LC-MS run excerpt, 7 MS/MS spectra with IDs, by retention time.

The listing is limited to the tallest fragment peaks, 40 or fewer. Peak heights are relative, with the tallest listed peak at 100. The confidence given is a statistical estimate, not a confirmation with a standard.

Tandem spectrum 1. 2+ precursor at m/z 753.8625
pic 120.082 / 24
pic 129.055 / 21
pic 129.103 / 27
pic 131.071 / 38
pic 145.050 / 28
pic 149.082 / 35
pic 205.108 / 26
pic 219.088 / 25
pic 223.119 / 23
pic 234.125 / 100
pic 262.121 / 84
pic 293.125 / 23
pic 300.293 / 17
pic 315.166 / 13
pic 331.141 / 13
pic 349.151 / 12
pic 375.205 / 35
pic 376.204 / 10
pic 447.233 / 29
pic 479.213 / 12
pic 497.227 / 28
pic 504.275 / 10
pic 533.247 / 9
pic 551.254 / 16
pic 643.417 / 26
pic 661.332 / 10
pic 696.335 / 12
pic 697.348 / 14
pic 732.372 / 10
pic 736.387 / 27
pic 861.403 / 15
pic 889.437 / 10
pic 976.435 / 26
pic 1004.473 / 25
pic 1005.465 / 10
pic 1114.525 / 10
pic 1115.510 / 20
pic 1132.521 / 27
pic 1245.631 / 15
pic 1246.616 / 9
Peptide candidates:
#1 NFIQDEQQDKNK [probable]
Mods: none
Precursor error: -0.4 ppm
Protein's organism: Plasmodium falciparum
Annotation:
pic 120.082 / 24 <immonium F>
pic 129.055 / 21 <unassigned>
pic 129.103 / 27 <y1-H2O>
pic 131.071 / 38 <unassigned>
pic 145.050 / 28 <unassigned>
pic 149.082 / 35 <unassigned>
pic 205.108 / 26 <unassigned>
pic 219.088 / 25 <unassigned>
pic 223.119 / 23 <unassigned>
pic 234.125 / 100 <a2>
pic 262.121 / 84 <b2>
pic 293.125 / 23 <unassigned>
pic 300.293 / 17 <unassigned>
pic 315.166 / 13 <unassigned>
pic 331.141 / 13 <unassigned>
pic 349.151 / 12 <unassigned>
pic 375.205 / 35 <b3>
pic 376.204 / 10 <unassigned>
pic 447.233 / 29 <unassigned>
pic 479.213 / 12 <unassigned>
pic 497.227 / 28 <unassigned>
pic 504.275 / 10 <y4>
pic 533.247 / 9 <unassigned>
pic 551.254 / 16 <unassigned>
pic 643.417 / 26 <unassigned>
pic 661.332 / 10 <unassigned>
pic 696.335 / 12 <unassigned>
pic 697.348 / 14 <unassigned>
pic 732.372 / 10 <unassigned>
pic 736.387 / 27 <unassigned>
pic 861.403 / 15 <unassigned>
pic 889.437 / 10 <y7>
pic 976.435 / 26 <unassigned>
pic 1004.473 / 25 <y8>
pic 1005.465 / 10 <unassigned>
pic 1114.525 / 10 <y9-H2O>
pic 1115.510 / 20 <y9-NH3>
pic 1132.521 / 27 <y9>
pic 1245.631 / 15 <y10>
pic 1246.616 / 9 <unassigned>

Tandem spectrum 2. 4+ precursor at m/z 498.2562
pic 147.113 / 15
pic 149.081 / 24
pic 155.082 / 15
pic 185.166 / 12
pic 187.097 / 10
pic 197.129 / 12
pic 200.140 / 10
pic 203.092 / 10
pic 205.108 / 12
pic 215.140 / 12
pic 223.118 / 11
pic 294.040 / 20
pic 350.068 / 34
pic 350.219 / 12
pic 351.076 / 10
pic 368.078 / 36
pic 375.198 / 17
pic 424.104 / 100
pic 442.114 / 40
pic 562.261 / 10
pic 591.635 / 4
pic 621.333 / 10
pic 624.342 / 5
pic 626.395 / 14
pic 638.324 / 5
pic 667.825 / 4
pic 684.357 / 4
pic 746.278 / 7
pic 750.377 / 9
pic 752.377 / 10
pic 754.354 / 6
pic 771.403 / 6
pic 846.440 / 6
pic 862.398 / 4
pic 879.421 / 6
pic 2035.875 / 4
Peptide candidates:
#1 QAELFKEKHEEFVNNK [probable]
Mods: none
Precursor error: +0.1 ppm
Protein's organism: Plasmodium falciparum
Annotation:
pic 147.113 / 15 <y1>
pic 149.081 / 24 <unassigned>
pic 155.082 / 15 <unassigned>
pic 185.166 / 12 <unassigned>
pic 187.097 / 10 <unassigned>
pic 197.129 / 12 <unassigned>
pic 200.140 / 10 <unassigned>
pic 203.092 / 10 <unassigned>
pic 205.108 / 12 <unassigned>
pic 215.140 / 12 <unassigned>
pic 223.118 / 11 <unassigned>
pic 294.040 / 20 <unassigned>
pic 350.068 / 34 <unassigned>
pic 350.219 / 12 <unassigned>
pic 351.076 / 10 <unassigned>
pic 368.078 / 36 <unassigned>
pic 375.198 / 17 <y3>
pic 424.104 / 100 <unassigned>
pic 442.114 / 40 <unassigned>
pic 562.261 / 10 <unassigned>
pic 591.635 / 4 <unassigned>
pic 621.333 / 10 <y5>
pic 624.342 / 5 <unassigned>
pic 626.395 / 14 <unassigned>
pic 638.324 / 5 <unassigned>
pic 667.825 / 4 <unassigned>
pic 684.357 / 4 <unassigned>
pic 746.278 / 7 <unassigned>
pic 750.377 / 9 <y6>
pic 752.377 / 10 <unassigned>
pic 754.354 / 6 <unassigned>
pic 771.403 / 6 <unassigned>
pic 846.440 / 6 <b7>
pic 862.398 / 4 <y7-NH3>
pic 879.421 / 6 <y7>
pic 2035.875 / 4 <unassigned>

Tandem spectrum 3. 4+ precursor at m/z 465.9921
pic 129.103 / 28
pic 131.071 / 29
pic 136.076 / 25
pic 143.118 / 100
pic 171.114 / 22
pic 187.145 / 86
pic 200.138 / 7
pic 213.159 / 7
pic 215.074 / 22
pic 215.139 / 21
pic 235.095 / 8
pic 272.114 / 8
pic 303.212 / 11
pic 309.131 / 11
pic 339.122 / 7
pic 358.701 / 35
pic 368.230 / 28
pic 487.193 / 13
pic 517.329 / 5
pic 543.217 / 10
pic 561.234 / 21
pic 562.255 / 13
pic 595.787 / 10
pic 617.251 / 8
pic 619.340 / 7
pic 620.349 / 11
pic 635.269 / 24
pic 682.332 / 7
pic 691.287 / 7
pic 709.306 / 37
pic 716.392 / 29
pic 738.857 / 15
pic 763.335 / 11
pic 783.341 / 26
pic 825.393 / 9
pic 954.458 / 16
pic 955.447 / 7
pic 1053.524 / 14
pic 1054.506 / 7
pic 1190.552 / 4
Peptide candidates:
#1 GITINATHVEYETEKR [probable]
Mods: none
Precursor error: +0.8 ppm
Protein's organism: Plasmodium falciparum
Annotation:
pic 129.103 / 28 <unassigned>
pic 131.071 / 29 <unassigned>
pic 136.076 / 25 <immonium Y>
pic 143.118 / 100 <a2>
pic 171.114 / 22 <b2>
pic 187.145 / 86 <unassigned>
pic 200.138 / 7 <unassigned>
pic 213.159 / 7 <unassigned>
pic 215.074 / 22 <unassigned>
pic 215.139 / 21 <unassigned>
pic 235.095 / 8 <unassigned>
pic 272.114 / 8 <unassigned>
pic 303.212 / 11 <y2>
pic 309.131 / 11 <unassigned>
pic 339.122 / 7 <unassigned>
pic 358.701 / 35 <unassigned>
pic 368.230 / 28 <unassigned>
pic 487.193 / 13 <unassigned>
pic 517.329 / 5 <unassigned>
pic 543.217 / 10 <unassigned>
pic 561.234 / 21 <unassigned>
pic 562.255 / 13 <unassigned>
pic 595.787 / 10 <y9(2+)>
pic 617.251 / 8 <unassigned>
pic 619.340 / 7 <unassigned>
pic 620.349 / 11 <unassigned>
pic 635.269 / 24 <unassigned>
pic 682.332 / 7 <unassigned>
pic 691.287 / 7 <unassigned>
pic 709.306 / 37 <unassigned>
pic 716.392 / 29 <unassigned>
pic 738.857 / 15 <y12(2+)>
pic 763.335 / 11 <unassigned>
pic 783.341 / 26 <unassigned>
pic 825.393 / 9 <unassigned>
pic 954.458 / 16 <y7>
pic 955.447 / 7 <unassigned>
pic 1053.524 / 14 <y8>
pic 1054.506 / 7 <unassigned>
pic 1190.552 / 4 <unassigned>

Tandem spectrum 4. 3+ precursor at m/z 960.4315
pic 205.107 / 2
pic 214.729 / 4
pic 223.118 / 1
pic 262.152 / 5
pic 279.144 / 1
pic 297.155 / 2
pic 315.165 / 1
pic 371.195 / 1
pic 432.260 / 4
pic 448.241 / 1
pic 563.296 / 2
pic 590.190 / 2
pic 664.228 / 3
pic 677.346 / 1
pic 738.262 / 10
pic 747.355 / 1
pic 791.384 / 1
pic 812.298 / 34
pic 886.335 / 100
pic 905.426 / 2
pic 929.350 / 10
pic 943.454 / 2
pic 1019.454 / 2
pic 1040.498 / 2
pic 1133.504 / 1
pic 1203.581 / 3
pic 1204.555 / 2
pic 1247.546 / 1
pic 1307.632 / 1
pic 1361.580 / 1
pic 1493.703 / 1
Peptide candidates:
#1 SSINKGDITMNNNENNNNNNNMGISR [probable]
Mods: none
Precursor error: +1.5 ppm
Protein's organism: Plasmodium falciparum
Annotation:
pic 205.107 / 2 <unassigned>
pic 214.729 / 4 <unassigned>
pic 223.118 / 1 <unassigned>
pic 262.152 / 5 <y2>
pic 279.144 / 1 <unassigned>
pic 297.155 / 2 <unassigned>
pic 315.165 / 1 <unassigned>
pic 371.195 / 1 <unassigned>
pic 432.260 / 4 <y4>
pic 448.241 / 1 <unassigned>
pic 563.296 / 2 <y5>
pic 590.190 / 2 <unassigned>
pic 664.228 / 3 <unassigned>
pic 677.346 / 1 <y6>
pic 738.262 / 10 <unassigned>
pic 747.355 / 1 <unassigned>
pic 791.384 / 1 <y7>
pic 812.298 / 34 <unassigned>
pic 886.335 / 100 <unassigned>
pic 905.426 / 2 <y8>
pic 929.350 / 10 <unassigned>
pic 943.454 / 2 <unassigned>
pic 1019.454 / 2 <y9>
pic 1040.498 / 2 <unassigned>
pic 1133.504 / 1 <y10>
pic 1203.581 / 3 <unassigned>
pic 1204.555 / 2 <unassigned>
pic 1247.546 / 1 <y11>
pic 1307.632 / 1 <unassigned>
pic 1361.580 / 1 <y12>
pic 1493.703 / 1 <unassigned>

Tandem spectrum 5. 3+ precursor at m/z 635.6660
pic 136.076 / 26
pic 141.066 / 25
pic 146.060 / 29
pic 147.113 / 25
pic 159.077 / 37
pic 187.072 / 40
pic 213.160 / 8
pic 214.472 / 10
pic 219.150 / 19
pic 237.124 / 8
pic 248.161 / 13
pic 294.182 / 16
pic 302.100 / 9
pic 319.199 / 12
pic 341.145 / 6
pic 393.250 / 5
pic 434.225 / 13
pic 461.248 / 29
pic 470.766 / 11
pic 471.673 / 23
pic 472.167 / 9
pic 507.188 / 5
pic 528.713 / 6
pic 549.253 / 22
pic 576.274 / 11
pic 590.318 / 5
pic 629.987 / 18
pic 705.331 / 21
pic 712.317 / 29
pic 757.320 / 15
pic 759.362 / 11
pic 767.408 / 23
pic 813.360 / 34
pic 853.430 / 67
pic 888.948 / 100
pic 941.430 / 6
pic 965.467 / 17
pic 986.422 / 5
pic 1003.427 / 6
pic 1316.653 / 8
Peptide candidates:
#1 KAGDVVRVDIFEDTQGR [probable]
Mods: none
Precursor error: +0.5 ppm
Protein's organism: Plasmodium falciparum
Annotation:
pic 136.076 / 26 <unassigned>
pic 141.066 / 25 <unassigned>
pic 146.060 / 29 <unassigned>
pic 147.113 / 25 <unassigned>
pic 159.077 / 37 <unassigned>
pic 187.072 / 40 <unassigned>
pic 213.160 / 8 <unassigned>
pic 214.472 / 10 <unassigned>
pic 219.150 / 19 <unassigned>
pic 237.124 / 8 <unassigned>
pic 248.161 / 13 <unassigned>
pic 294.182 / 16 <unassigned>
pic 302.100 / 9 <unassigned>
pic 319.199 / 12 <unassigned>
pic 341.145 / 6 <unassigned>
pic 393.250 / 5 <unassigned>
pic 434.225 / 13 <unassigned>
pic 461.248 / 29 <y4>
pic 470.766 / 11 <b9(2+)>
pic 471.673 / 23 <unassigned>
pic 472.167 / 9 <unassigned>
pic 507.188 / 5 <unassigned>
pic 528.713 / 6 <unassigned>
pic 549.253 / 22 <unassigned>
pic 576.274 / 11 <y5>
pic 590.318 / 5 <unassigned>
pic 629.987 / 18 <precursor-NH3(3+)>
pic 705.331 / 21 <unassigned>
pic 712.317 / 29 <unassigned>
pic 757.320 / 15 <unassigned>
pic 759.362 / 11 <unassigned>
pic 767.408 / 23 <y13(2+)>
pic 813.360 / 34 <unassigned>
pic 853.430 / 67 <y15(2+)>
pic 888.948 / 100 <y16(2+)>
pic 941.430 / 6 <unassigned>
pic 965.467 / 17 <y8>
pic 986.422 / 5 <unassigned>
pic 1003.427 / 6 <unassigned>
pic 1316.653 / 8 <unassigned>

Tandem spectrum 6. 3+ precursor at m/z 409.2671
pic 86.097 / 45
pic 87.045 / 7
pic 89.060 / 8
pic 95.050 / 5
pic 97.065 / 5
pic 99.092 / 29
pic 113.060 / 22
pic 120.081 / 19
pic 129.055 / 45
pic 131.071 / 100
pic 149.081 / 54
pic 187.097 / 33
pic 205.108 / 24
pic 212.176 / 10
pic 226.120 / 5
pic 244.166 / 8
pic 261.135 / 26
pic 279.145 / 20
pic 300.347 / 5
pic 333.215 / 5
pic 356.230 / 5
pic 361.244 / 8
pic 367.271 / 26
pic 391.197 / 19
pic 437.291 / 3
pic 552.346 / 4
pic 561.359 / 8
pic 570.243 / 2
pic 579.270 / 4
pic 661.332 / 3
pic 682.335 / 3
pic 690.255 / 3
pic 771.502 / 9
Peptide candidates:
#1 VNKIPLSITLK [probable]
Mods: none
Precursor error: -0.9 ppm
Protein's organism: Plasmodium falciparum
Annotation:
pic 86.097 / 45 <immonium L/I>
pic 87.045 / 7 <unassigned>
pic 89.060 / 8 <unassigned>
pic 95.050 / 5 <unassigned>
pic 97.065 / 5 <unassigned>
pic 99.092 / 29 <unassigned>
pic 113.060 / 22 <unassigned>
pic 120.081 / 19 <unassigned>
pic 129.055 / 45 <unassigned>
pic 131.071 / 100 <unassigned>
pic 149.081 / 54 <unassigned>
pic 187.097 / 33 <unassigned>
pic 205.108 / 24 <unassigned>
pic 212.176 / 10 <unassigned>
pic 226.120 / 5 <unassigned>
pic 244.166 / 8 <unassigned>
pic 261.135 / 26 <unassigned>
pic 279.145 / 20 <unassigned>
pic 300.347 / 5 <unassigned>
pic 333.215 / 5 <b6(2+)>
pic 356.230 / 5 <unassigned>
pic 361.244 / 8 <y3>
pic 367.271 / 26 <unassigned>
pic 391.197 / 19 <unassigned>
pic 437.291 / 3 <b4-H2O>
pic 552.346 / 4 <b5>
pic 561.359 / 8 <y5>
pic 570.243 / 2 <unassigned>
pic 579.270 / 4 <unassigned>
pic 661.332 / 3 <unassigned>
pic 682.335 / 3 <unassigned>
pic 690.255 / 3 <unassigned>
pic 771.502 / 9 <y7>

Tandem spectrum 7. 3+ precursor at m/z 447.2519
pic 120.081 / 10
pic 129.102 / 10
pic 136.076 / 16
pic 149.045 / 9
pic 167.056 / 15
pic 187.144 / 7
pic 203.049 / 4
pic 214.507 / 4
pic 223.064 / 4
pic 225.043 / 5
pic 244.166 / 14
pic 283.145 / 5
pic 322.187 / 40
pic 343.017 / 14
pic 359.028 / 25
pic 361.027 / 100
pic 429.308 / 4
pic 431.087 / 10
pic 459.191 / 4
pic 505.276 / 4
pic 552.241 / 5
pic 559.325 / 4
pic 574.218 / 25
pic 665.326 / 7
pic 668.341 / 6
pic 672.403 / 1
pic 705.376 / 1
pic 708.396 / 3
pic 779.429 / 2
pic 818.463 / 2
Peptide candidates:
#1 YKVPAIYFNPK [probable]
Mods: none
Precursor error: +0.2 ppm
Protein's organism: Plasmodium falciparum
Annotation:
pic 120.081 / 10 <immonium F>
pic 129.102 / 10 <y1-H2O>
pic 136.076 / 16 <immonium Y>
pic 149.045 / 9 <unassigned>
pic 167.056 / 15 <unassigned>
pic 187.144 / 7 <unassigned>
pic 203.049 / 4 <unassigned>
pic 214.507 / 4 <unassigned>
pic 223.064 / 4 <unassigned>
pic 225.043 / 5 <unassigned>
pic 244.166 / 14 <y2>
pic 283.145 / 5 <unassigned>
pic 322.187 / 40 <unassigned>
pic 343.017 / 14 <unassigned>
pic 359.028 / 25 <unassigned>
pic 361.027 / 100 <unassigned>
pic 429.308 / 4 <unassigned>
pic 431.087 / 10 <unassigned>
pic 459.191 / 4 <unassigned>
pic 505.276 / 4 <y4>
pic 552.241 / 5 <unassigned>
pic 559.325 / 4 <b5>
pic 574.218 / 25 <unassigned>
pic 665.326 / 7 <unassigned>
pic 668.341 / 6 <y5>
pic 672.403 / 1 <b6>
pic 705.376 / 1 <unassigned>
pic 708.396 / 3 <unassigned>
pic 779.429 / 2 <unassigned>
pic 818.463 / 2 <unassigned>

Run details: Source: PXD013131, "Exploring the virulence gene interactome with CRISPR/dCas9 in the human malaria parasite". Sample organism: Plasmodium falciparum 3D7. The sample: strain: 3D7. The protease here was trypsin. For these measurements the instrument was Q Exactive HF-X and fragmentation was done by HCD.